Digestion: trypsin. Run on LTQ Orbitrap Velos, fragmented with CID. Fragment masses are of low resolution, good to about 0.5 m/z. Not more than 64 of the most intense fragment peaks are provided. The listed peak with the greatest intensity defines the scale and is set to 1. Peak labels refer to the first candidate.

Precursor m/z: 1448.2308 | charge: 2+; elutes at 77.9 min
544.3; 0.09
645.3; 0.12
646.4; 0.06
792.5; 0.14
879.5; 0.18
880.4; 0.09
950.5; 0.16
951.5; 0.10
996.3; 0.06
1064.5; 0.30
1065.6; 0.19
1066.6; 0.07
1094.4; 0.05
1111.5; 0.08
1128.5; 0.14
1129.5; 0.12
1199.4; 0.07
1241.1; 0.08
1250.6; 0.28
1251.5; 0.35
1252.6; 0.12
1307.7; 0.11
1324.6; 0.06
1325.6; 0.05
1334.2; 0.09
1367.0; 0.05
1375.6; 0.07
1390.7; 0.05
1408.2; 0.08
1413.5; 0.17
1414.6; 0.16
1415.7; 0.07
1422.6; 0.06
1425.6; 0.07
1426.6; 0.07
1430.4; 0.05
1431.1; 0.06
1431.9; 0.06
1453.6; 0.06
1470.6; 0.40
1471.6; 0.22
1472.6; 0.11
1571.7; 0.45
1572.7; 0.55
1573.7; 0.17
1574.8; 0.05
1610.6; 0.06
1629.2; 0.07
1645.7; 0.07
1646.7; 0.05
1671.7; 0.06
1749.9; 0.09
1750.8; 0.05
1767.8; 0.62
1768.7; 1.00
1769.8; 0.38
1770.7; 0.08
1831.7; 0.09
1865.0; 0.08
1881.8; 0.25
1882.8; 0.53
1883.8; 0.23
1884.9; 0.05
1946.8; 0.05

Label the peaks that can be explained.
y5: 544.3
y6: 645.3
y6 isotope: 646.4
y7: 792.5
y8: 879.5
y8 isotope: 880.4
y9: 950.5
y9 isotope: 951.5
b10-H2O: 996.3
y10: 1064.5
y10 isotope: 1065.6
b11-NH3: 1111.5
b11: 1128.5
b11 isotope: 1129.5
y11: 1250.6
b13-NH3: 1307.7
b13: 1324.6
b13 isotope: 1325.6
y25++: 1334.2
y12: 1413.5
y12 isotope: 1414.6
b14: 1425.6
b14 isotope: 1426.6
y13-NH3: 1453.6
y13: 1470.6
y13 isotope: 1471.6
y14: 1571.7
b16: 1645.7
b16 isotope: 1646.7
y16-H2O: 1749.9
y16: 1767.8
b17: 1831.7
y17: 1881.8

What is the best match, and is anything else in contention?
LDGITVNATENPVTGYWNASFTGLNLK
Probability: 0.99
Also possible: none